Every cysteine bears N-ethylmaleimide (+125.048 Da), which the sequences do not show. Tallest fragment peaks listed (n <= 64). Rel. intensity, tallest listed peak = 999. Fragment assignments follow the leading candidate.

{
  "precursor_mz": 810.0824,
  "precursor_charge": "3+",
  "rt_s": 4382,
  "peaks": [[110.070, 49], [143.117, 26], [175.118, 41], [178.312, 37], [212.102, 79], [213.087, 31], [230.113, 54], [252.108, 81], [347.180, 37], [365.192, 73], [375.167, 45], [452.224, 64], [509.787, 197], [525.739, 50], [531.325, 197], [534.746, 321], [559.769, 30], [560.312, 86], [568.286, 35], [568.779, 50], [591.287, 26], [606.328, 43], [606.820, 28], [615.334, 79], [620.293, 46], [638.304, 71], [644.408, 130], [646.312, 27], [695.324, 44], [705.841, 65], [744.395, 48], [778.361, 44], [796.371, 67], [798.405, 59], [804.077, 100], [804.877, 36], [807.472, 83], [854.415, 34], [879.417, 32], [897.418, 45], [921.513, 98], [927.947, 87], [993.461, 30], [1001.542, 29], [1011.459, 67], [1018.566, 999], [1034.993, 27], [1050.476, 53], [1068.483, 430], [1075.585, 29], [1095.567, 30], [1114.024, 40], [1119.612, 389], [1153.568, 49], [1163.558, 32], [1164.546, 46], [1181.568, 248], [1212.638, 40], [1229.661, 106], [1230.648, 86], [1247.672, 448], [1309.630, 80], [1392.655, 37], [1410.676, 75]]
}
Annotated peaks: 175.118 is y1+, 531.325 is y5+, 644.408 is y6+, 807.472 is y7+, 921.513 is y8+, 1018.566 is y9+, 509.787 is y9++, 1119.612 is y10+, 560.312 is y10++, 1247.672 is y11+, 252.108 is b2+, 365.192 is b3+, 452.224 is b4+, 638.304 is b5+, 695.324 is b6+, 796.371 is b7+, 897.418 is b8+, 1011.459 is b9+, 1068.483 is b10+, 534.746 is b10++, 1181.568 is b11+, 591.287 is b11++, 1309.630 is b12+, 1410.676 is b13+, 705.841 is b13++, 1001.542 is y9-NH3+, 1229.661 is y11-H2O+, 1230.648 is y11-NH3+, 615.334 is y11-H2O++, 347.180 is b3-H2O+, 620.293 is b5-H2O+, 778.361 is b7-H2O+, 879.417 is b8-H2O+, 993.461 is b9-H2O+, 1050.476 is b10-H2O+, 525.739 is b10-H2O++, 1163.558 is b11-H2O+, 1164.546 is b11-NH3+, 646.312 is b12-H2O++, 1392.655 is b13-H2O+, 1153.568 is a11+, 804.077 is prec-H2O+++, 212.102 is internal PN, 230.113 is internal QT, 375.167 is internal PNY, 110.070 is imm H
Leading candidate: HNISWGTTNGIQTPNYIGSLVR 99%
PTMs: none
Mass error: -1.7 ppm
Precursor neutral mass: 2427.225 Da
Stretches of unproven order: H1-N2, G18-V21

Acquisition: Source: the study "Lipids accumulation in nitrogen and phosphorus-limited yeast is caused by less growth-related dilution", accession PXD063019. The study's record names Yarrowia lipolytica and Rhodotorula toruloides. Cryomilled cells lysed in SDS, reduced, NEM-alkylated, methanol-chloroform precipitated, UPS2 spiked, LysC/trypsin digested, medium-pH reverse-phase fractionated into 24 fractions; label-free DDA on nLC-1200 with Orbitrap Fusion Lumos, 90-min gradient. Conditions of this sample: strain: IFO0880; material: cells; method: label-free data-dependent acquisition, Orbitrap Fusion Lumos. Digestion: trypsin. The experiment used HCD for fragmentation.